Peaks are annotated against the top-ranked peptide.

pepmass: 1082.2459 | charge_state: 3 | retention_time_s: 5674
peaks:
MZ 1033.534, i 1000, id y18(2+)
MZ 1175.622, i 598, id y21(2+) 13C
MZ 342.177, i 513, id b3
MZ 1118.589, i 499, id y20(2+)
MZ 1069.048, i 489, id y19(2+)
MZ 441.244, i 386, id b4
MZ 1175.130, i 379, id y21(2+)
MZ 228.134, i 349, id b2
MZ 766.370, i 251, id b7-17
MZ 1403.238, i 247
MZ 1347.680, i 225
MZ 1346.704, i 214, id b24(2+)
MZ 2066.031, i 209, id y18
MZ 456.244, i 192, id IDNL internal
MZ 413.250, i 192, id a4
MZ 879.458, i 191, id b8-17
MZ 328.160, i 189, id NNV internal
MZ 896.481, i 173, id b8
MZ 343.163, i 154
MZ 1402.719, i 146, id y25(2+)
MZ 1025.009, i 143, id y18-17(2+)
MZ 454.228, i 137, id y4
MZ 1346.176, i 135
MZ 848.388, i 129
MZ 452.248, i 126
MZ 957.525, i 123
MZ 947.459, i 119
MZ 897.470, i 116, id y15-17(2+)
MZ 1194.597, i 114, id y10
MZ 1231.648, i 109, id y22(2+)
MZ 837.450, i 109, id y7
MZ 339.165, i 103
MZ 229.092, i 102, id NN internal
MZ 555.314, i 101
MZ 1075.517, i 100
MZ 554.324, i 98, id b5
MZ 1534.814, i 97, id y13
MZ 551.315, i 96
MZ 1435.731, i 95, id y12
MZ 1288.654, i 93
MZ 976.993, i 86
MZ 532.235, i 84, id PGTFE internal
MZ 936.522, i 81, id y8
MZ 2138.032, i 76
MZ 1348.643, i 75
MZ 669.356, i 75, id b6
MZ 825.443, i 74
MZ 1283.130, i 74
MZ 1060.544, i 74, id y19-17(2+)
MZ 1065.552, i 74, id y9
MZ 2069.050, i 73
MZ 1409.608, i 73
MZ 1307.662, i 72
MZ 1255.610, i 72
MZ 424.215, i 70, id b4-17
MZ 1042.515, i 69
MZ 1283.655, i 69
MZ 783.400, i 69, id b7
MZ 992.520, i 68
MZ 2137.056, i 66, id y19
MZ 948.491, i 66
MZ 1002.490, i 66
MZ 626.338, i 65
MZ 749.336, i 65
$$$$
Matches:
* INNVIDNLIVAPGTFEVQIEEVRQVGSYK	high, 99%
Modified residues: none; Molecular formula: C145H234N38O46; Calculated mass: 3243.7139 Da; Explained intensity: 73%; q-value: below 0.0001; Precursor neutral mass: 3243.716 Da; Order not shown by the fragments: I1-N2, P12-E16, Q18-I19, R23-Q24, G26-K29

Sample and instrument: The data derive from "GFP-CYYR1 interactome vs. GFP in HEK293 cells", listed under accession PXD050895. The sample derives from Homo sapiens. Recorded for this sample: strain: HEK293; material: cell lysate; extract: GFP-Trap affinity pull-down. For digestion, trypsin was used. Instrument: Q Exactive HF-X; fragmentation: HCD.